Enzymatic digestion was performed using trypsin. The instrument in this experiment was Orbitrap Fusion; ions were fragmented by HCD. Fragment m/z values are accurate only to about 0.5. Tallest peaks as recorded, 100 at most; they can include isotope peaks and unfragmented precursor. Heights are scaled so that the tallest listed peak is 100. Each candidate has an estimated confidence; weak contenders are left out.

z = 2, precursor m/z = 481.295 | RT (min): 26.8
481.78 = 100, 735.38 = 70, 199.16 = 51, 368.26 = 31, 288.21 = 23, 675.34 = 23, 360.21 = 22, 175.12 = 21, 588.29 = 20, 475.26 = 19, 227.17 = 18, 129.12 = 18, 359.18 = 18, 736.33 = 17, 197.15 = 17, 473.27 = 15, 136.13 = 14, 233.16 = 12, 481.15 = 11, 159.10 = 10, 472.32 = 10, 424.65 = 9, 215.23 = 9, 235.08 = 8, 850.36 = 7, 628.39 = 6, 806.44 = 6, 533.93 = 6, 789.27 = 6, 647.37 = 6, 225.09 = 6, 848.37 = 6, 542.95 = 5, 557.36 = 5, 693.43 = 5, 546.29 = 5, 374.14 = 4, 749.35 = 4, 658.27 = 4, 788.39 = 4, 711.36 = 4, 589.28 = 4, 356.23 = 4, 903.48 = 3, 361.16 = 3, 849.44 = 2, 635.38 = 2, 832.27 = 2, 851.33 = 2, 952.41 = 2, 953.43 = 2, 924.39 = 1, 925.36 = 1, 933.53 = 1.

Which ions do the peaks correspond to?
175.12 -> y1, 360.21 -> y3, 475.26 -> y4, 588.29 -> y5, 735.38 -> y6, 368.26 -> y6^2+, 848.37 -> y7, 424.65 -> y7^2+, 227.17 -> b2, 374.14 -> b3, 359.18 -> y6-18^2+, 356.23 -> b3-18, 199.16 -> a2, 472.32 -> precursor-18^2+, 473.27 -> precursor-17^2+, 361.16 -> y3 isotope, 589.28 -> y5 isotope, 736.33 -> y6 isotope, 849.44 -> y7 isotope

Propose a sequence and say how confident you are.
LIFIDKGR
ID confidence: 0.99

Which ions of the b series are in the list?
b2 and b3.